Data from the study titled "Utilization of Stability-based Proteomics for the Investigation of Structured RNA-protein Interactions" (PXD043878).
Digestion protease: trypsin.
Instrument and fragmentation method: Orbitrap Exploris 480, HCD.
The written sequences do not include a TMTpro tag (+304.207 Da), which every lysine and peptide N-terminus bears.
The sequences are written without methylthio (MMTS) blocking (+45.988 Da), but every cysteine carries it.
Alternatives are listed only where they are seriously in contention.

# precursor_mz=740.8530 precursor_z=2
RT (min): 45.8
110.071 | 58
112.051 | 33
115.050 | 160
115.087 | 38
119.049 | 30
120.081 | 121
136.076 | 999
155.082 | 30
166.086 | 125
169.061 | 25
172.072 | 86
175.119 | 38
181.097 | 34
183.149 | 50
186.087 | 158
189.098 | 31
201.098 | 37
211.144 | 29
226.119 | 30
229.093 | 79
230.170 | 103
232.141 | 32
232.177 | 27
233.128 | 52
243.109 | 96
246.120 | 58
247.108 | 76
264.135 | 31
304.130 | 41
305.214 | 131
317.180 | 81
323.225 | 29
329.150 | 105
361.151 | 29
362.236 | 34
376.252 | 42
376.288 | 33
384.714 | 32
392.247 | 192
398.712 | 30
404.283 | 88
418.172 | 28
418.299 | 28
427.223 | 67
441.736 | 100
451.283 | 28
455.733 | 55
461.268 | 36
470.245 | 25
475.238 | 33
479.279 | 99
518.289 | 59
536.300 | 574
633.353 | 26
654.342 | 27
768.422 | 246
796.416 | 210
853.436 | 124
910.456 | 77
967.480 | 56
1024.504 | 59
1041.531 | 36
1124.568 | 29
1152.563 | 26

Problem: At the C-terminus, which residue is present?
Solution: F = phenylalanine.

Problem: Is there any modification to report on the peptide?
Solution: No, none to report.

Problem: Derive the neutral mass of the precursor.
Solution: 1479.691 Da. Working: subtract the proton mass 1.00728 from the m/z, then multiply by 2.

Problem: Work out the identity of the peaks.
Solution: 166.086 [y1], 329.150 [y2], 392.247 [b1], 479.279 [b2], 536.300 [b3], 633.353 [b4], 796.416 [b5], 853.436 [b6], 910.456 [b7], 967.480 [b8], 1024.504 [b9], 1152.563 [b10], 461.268 [b2-H2O], 518.289 [b3-H2O], 451.283 [a2], 768.422 [a5], 1124.568 [a10], 115.050 [GG internal], 155.082 [GP internal], 172.072 [GGG internal], 186.087 [GQ internal], 229.093 [GGGG internal], 243.109 [GGQ internal], 120.081 [Imm-F], 136.076 [Imm-Y], 305.214 [intact tag]

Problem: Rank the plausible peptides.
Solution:
1. SSGPYGGGGQYF - almost certain